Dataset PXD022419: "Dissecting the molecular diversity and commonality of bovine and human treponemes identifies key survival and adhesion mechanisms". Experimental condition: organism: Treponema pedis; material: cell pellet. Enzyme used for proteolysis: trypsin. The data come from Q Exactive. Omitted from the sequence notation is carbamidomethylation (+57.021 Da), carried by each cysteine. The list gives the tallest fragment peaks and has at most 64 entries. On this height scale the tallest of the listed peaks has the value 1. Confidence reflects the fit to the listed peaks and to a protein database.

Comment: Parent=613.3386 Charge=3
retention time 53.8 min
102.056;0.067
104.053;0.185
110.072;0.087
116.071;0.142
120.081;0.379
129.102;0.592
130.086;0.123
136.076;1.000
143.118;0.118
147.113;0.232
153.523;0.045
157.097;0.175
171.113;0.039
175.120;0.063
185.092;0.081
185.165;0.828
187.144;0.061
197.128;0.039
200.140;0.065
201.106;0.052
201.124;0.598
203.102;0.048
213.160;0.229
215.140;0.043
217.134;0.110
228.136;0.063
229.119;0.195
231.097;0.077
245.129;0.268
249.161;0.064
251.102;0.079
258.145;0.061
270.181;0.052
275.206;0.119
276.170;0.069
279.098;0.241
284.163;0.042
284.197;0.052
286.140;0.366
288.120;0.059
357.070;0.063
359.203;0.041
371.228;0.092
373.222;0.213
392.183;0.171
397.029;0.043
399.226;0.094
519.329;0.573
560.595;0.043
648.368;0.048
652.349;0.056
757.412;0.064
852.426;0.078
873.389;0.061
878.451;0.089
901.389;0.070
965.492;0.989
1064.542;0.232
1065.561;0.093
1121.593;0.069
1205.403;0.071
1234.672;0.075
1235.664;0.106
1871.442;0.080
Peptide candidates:
#1 VLYDLGLVSTEEPFKK, probability 99%
Formula: C86H136N18O26
Explained intensity: 79%
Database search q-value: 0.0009
From protein: Leucine--tRNA ligase (leuS, S5ZV12)
Measured neutral mass: 1836.994 Da
Assignments: 136.076 (imm Y), 965.492 (y8), 185.165 (a2), 201.124 (int(DL-CO)), 129.102 (y1-H2O), 519.329 (y4), 120.081 (imm F), 286.140 (int(DLG)), 245.129 (int(PF)), 279.098 (int(YD)), 147.113 (y1), 1064.542 (y9), 213.160 (b2), 373.222 (int(PFK)), 229.119 (int(DL)), 392.183 (int(LYD)), 130.086 (y1-NH3), 275.206 (y2), 143.118 (int(LG-CO)), 217.134 (int(PF-CO)), 1235.664 (y11 13C), 399.226 (int(DLGL)), 878.451 (y7), 251.102 (int(YD-CO)), 231.097 (int(TE)), 1234.672 (y11), 276.170 (int(FK)), 102.056 (imm E), 270.181 (int(GLV)), 284.197 (int(LGL)), 203.102 (int(TE-CO)), 648.368 (y5), 171.113 (int(LG))